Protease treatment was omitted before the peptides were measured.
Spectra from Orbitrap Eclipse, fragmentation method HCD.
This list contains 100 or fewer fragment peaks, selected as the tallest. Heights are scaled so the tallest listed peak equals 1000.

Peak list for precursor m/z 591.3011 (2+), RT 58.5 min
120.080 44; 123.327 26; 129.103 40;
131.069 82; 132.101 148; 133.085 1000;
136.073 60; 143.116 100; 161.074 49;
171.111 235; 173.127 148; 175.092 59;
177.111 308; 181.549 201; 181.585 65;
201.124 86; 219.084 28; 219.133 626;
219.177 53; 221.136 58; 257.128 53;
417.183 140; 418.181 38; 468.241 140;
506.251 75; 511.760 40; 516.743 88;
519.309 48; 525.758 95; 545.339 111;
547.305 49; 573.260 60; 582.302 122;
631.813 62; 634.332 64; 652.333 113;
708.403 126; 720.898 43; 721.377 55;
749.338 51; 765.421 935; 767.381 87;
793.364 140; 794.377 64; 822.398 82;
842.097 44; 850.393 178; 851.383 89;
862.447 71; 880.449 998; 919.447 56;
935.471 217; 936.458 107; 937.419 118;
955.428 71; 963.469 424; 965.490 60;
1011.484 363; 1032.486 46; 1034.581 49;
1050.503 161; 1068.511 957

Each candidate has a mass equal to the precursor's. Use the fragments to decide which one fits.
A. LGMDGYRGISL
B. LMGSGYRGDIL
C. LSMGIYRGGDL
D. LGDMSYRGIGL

Select A (LGMDGYRGISL).

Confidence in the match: near certain, 99%
Fragment assignments:
| m/z | ion |
|---|---|
| 132.101 | y1 |
| 136.073 | immonium Y |
| 143.116 | a2 |
| 171.111 | b2 |
| 201.124 | y2-H2O |
| 219.133 | y2 |
| 417.183 | b4 |
| 506.251 | y9++ |
| 516.743 | b10-H2O++ |
| 525.758 | b10++ |
| 545.339 | y5 |
| 582.302 | parent-H2O++ |
| 708.403 | y6 |
| 765.421 | y7 |
| 793.364 | b7 |
| 850.393 | b8 |
| 862.447 | y8-H2O |
| 880.449 | y8 |
| 935.471 | a9 |
| 963.469 | b9 |
| 1011.484 | y9 |
| 1032.486 | b10-H2O |
| 1050.503 | b10 |
| 1068.511 | y10 |